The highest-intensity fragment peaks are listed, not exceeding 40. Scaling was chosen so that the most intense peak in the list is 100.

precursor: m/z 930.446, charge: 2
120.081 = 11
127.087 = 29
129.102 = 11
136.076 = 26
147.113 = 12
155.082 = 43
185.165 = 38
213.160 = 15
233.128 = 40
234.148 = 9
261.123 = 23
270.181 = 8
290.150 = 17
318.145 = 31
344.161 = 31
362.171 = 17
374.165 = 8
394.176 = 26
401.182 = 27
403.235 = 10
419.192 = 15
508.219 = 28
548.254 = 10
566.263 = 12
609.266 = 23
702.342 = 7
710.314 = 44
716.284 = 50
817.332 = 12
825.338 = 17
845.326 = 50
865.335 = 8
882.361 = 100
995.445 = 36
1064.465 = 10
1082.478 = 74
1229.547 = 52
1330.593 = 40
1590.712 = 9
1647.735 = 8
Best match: VLGPYTFSIGDTTNC(+57.02)SK
Est. probability: 0.99
Modifications: carbamidomethylation on C15
Elemental formula: C81H126N20O28S
Monoisotopic mass: 1858.8771 Da
Bonds covered: 13 of 16
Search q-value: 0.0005
Protein: E1 ubiquitin-activating enzyme (LOC118269427, A0A2H1X2R9)
Protein positions: 262-278
Matched peaks: y1 (147.113), y3 (394.176), y4 (508.219), y5 (609.266), y6 (710.314), y7 (825.338), y8 (882.361), y9 (995.445), y10 (1082.478), y11 (1229.547), y12 (1330.593), y14 (1590.712), y15 (1647.735), b2 (213.160), b3 (270.181), y1-H2O (129.102), y8-NH3 (865.335), y10-H2O (1064.465), a2 (185.165), internal-GP-CO (127.087), internal-GP (155.082), internal-PY-CO (233.128), internal-PY (261.123), internal-GPY (318.145), internal-PYT-H2O (344.161), internal-PYT (362.171), internal-GPYT (419.192), immonium F (120.081), immonium Y (136.076)

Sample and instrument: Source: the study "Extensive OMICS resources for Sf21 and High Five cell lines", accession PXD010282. Organisms in this study: Spodoptera frugiperda and Trichoplusia ni. Sample details: strain: Sf21; material: cells; extract: tryptic peptides, high pH reversed-phase prefractionated; method: MaxQuant Andromeda peak list, HCD FTMS. Proteins were cut into peptides with trypsin. Multiply charged fragments may be listed at their singly charged m/z, since the data were charge-deconvoluted.